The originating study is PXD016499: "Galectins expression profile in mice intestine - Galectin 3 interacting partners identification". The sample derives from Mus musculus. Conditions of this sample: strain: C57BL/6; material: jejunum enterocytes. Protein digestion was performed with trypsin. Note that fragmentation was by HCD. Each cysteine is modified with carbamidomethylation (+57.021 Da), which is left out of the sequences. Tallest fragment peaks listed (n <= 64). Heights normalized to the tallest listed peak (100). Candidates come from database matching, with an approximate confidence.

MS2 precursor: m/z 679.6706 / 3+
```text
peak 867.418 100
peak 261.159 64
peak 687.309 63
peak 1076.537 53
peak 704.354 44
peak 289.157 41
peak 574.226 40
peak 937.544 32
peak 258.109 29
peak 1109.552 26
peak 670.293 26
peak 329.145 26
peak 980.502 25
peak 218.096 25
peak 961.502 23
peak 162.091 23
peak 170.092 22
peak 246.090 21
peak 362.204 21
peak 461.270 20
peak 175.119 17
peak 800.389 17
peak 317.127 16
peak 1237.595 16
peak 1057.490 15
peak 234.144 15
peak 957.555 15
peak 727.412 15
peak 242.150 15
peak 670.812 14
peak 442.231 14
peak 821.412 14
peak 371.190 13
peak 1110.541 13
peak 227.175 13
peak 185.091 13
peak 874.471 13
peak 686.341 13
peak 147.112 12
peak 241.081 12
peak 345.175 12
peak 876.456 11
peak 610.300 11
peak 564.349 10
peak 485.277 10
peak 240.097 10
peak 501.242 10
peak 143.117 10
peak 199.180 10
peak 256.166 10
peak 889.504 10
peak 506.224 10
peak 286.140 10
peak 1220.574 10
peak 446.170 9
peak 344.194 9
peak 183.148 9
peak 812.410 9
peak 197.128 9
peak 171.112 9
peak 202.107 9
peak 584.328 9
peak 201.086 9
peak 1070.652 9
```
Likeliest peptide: NMAEQIIQEIYS(fo)QVQSK
Estimated confidence: very likely, 90%
Competing matches: n/a
Modifications: formylation on S12; Formula: C87H141N23O31S; Matched intensity: 58%; Bond coverage: 14 of 16; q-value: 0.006; Protein: Transketolase (Tkt, P40142); Protein positions: 265-281; Protein's organism: Mus musculus
Ion assignments:
```text
peak 867.418 100 y7
peak 261.159 64 none
peak 687.309 63 b6
peak 1076.537 53 none
peak 704.354 44 y6
peak 289.157 41 none
peak 574.226 40 b5
peak 937.544 32 none
peak 258.109 29 internal EQ
peak 1109.552 26 y9
peak 670.293 26 b6-NH3
peak 329.145 26 internal AEQ
peak 980.502 25 y8
peak 218.096 25 a2
peak 961.502 23 none
peak 162.091 23 none
peak 170.092 22 none
peak 246.090 21 b2
peak 362.204 21 y3
peak 461.270 20 y4
peak 175.119 17 none
peak 800.389 17 b7
peak 317.127 16 b3
peak 1237.595 16 y10
peak 1057.490 15 b9
peak 234.144 15 y2
peak 957.555 15 none
peak 727.412 15 none
peak 242.150 15 internal QI
peak 670.812 14 none
peak 442.231 14 internal AEQI
peak 821.412 14 none
peak 371.190 13 internal EQI
peak 1110.541 13 none
peak 227.175 13 internal II
peak 185.091 13 none
peak 874.471 13 none
peak 686.341 13 y6-H2O
peak 147.112 12 y1
peak 241.081 12 none
peak 345.175 12 y3-NH3
peak 876.456 11 none
peak 610.300 11 y10-H2O++
peak 564.349 10 none
peak 485.277 10 none
peak 240.097 10 internal EQ-H2O
peak 501.242 10 none
peak 143.117 10 none
peak 199.180 10 internal II-CO
peak 256.166 10 none
peak 889.504 10 none
peak 506.224 10 internal YS(fo)QV
peak 286.140 10 none
peak 1220.574 10 y10-NH3
peak 446.170 9 b4
peak 344.194 9 y3-H2O
peak 183.148 9 none
peak 812.410 9 none
peak 197.128 9 none
peak 171.112 9 none
peak 202.107 9 none
peak 584.328 9 none
peak 201.086 9 internal AE
peak 1070.652 9 none
```